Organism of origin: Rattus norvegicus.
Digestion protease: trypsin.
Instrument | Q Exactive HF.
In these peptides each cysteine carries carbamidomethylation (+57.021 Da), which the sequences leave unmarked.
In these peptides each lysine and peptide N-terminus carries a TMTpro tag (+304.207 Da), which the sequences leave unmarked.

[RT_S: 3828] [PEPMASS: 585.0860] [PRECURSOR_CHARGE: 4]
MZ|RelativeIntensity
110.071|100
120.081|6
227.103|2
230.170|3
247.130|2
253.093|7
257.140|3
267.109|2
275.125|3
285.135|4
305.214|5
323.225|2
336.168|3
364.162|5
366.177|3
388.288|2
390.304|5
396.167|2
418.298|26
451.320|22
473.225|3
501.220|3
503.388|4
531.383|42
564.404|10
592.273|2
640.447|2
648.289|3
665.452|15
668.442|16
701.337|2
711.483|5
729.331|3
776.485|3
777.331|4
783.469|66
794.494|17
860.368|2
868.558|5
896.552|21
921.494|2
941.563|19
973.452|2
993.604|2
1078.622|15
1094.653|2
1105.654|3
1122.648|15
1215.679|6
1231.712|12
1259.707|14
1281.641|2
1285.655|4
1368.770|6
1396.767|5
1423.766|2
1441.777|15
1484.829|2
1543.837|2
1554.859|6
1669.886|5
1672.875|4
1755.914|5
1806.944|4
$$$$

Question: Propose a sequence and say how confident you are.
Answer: LIHDLPEHHFETLK, 0.99

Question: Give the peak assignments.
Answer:
451.32: y1+
564.40: y2+
665.45: y3+
794.49: y4+
941.56: y5+
1078.62: y6+
1215.68: y7+
1441.78: y9+
1554.86: y10+
1669.89: y11+
1806.94: y12+
418.30: b1+
531.38: b2+
668.44: b3+
783.47: b4+
896.55: b5+
993.60: b6+
1122.65: b7+
1259.71: b8+
1396.77: b9+
1543.84: b10+
1672.88: b11+
776.49: y4-H2O+
1423.77: y9-H2O+
1755.91: b12-H2O+
390.30: a1+
503.39: a2+
640.45: a3+
868.56: a5+
1094.65: a7+
1231.71: a8+
1368.77: a9+
227.10: internal-PE
247.13: internal-HH-CO
253.09: internal-HD
257.14: internal-HF-CO
267.11: internal-EH
275.13: internal-HH
285.14: internal-HF
364.16: internal-PEH
366.18: internal-IHD
501.22: internal-PEHH
648.29: internal-PEHHF
777.33: internal-PEHHFE
110.07: immonium H
120.08: immonium F
305.21: tag ion